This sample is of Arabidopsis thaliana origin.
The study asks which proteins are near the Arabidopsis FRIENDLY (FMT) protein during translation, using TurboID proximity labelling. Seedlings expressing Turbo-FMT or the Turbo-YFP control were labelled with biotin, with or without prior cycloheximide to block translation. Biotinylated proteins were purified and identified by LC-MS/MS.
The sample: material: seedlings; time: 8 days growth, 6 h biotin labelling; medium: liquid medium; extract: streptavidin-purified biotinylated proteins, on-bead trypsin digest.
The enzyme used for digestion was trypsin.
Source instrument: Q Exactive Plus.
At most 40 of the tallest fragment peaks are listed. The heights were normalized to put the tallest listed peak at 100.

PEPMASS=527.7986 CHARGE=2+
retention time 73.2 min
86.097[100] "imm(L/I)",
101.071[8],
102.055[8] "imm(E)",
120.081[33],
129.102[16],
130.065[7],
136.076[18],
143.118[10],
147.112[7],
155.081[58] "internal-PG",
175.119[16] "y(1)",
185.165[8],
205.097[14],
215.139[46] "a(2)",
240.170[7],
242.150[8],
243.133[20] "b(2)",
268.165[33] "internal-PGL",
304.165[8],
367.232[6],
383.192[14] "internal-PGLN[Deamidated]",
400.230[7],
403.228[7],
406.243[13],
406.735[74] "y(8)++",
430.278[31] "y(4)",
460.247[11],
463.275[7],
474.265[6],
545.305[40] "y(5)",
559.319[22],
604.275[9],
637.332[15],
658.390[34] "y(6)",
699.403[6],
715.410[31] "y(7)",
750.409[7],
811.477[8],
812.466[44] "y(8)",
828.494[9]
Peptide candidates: {"LEPGLN[Deamidated]GVVR": 0.99}
Modifications: deamidation on N6 | Elemental formula: C46H79N13O15 | Matched intensity: 66% | Backbone bonds with an ion: 6 of 9 | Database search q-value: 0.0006 | Observed mass: 1053.583 Da